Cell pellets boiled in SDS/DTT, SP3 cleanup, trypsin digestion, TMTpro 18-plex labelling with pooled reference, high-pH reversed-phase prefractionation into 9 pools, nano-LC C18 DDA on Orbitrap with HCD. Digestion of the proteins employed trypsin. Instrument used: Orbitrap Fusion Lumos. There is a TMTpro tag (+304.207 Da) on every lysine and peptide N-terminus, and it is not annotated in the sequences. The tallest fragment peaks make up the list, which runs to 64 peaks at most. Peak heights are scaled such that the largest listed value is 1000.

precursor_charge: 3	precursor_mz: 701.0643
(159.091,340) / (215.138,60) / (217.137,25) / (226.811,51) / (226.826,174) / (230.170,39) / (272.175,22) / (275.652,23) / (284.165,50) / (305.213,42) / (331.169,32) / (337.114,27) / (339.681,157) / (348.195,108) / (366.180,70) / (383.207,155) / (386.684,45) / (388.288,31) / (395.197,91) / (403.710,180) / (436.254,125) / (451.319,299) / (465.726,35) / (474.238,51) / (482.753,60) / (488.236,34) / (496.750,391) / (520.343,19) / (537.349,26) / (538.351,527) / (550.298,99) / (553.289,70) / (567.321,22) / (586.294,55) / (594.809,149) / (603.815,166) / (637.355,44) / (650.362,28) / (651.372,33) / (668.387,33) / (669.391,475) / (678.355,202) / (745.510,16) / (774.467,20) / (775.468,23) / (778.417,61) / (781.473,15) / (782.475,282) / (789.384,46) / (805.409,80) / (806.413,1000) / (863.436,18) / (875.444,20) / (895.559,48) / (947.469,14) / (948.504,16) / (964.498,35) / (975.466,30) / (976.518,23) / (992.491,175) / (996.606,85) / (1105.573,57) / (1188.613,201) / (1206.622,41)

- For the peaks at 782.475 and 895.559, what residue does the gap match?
  Delta = 113.084; match: leucine or isoleucine (L/I) (residue mass 113.084).

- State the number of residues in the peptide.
  A total of 12 residues.

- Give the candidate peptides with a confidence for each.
  MNQQWLTILMSK (confidence 0.99)

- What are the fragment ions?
  y1 (451.319) | y2 (538.351) | y3 (669.391) | y4 (782.475) | y5 (895.559) | y6 (996.606) | b1 (436.254) | b2 (550.298) | b3 (678.355) | b4 (806.413) | b5 (992.491) | b6 (1105.573) | b7 (1206.622) | y2-H2O (520.343) | b4-NH3 (789.384) | b5-NH3 (975.466) | b7-H2O (1188.613) | a3 (650.362) | a4 (778.417) | a5 (964.498) | int LT (215.138) | Imm-W (159.091) | whole tag (305.213)

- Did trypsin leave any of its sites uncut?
  No, none.

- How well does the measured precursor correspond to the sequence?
  The mass error is -0.5 ppm, as the calculated m/z is 701.0646.